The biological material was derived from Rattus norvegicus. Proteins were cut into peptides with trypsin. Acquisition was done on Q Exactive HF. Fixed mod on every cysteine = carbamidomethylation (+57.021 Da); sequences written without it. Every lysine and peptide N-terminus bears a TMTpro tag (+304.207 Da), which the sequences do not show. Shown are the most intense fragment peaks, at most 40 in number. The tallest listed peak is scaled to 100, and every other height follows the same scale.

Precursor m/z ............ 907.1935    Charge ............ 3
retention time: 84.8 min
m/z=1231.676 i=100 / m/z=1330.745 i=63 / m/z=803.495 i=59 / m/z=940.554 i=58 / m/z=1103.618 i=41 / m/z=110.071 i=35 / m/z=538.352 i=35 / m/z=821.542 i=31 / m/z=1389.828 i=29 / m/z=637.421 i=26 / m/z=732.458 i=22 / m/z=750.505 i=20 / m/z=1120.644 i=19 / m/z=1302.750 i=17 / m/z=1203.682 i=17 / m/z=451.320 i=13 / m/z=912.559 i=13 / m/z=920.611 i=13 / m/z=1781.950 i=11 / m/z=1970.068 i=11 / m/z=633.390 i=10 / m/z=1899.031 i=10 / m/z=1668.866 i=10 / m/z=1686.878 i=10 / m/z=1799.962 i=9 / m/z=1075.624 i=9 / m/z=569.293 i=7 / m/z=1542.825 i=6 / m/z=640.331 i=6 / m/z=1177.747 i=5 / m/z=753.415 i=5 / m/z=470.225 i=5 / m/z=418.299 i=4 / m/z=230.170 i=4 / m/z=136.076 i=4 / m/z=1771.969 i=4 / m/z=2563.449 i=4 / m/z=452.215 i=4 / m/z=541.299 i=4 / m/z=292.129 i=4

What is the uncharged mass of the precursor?
2718.559 Da. Working: subtract the proton mass 1.00728 from the m/z, then multiply by 3.

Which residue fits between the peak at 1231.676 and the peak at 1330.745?
It works out to 99.069, which fits valine (V) (residue mass 99.068).

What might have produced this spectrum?
LNTVAHYQVPDGSLVALVSK [0.99]

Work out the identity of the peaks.
m/z 451.320: y1
m/z 538.352: y2
m/z 637.421: y3
m/z 750.505: y4
m/z 821.542: y5
m/z 920.611: y6
m/z 1177.747: y9
m/z 1389.828: y11
m/z 418.299: b1
m/z 633.390: b3
m/z 732.458: b4
m/z 803.495: b5
m/z 940.554: b6
m/z 1103.618: b7
m/z 1231.676: b8
m/z 1330.745: b9
m/z 1542.825: b11
m/z 1686.878: b13
m/z 1799.962: b14
m/z 1899.031: b15
m/z 1970.068: b16
m/z 1668.866: b13-18
m/z 1781.950: b14-18
m/z 912.559: a6
m/z 1075.624: a7
m/z 1203.682: a8
m/z 1302.750: a9
m/z 1771.969: a14
m/z 292.129: int YQ
m/z 470.225: int PDGSL
m/z 569.293: int PDGSLV
m/z 110.071: immonium H
m/z 136.076: immonium Y

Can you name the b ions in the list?
b1, b3, b4, b5, b6, b7, b8, b9, b11, b13, b14, b15 and b16.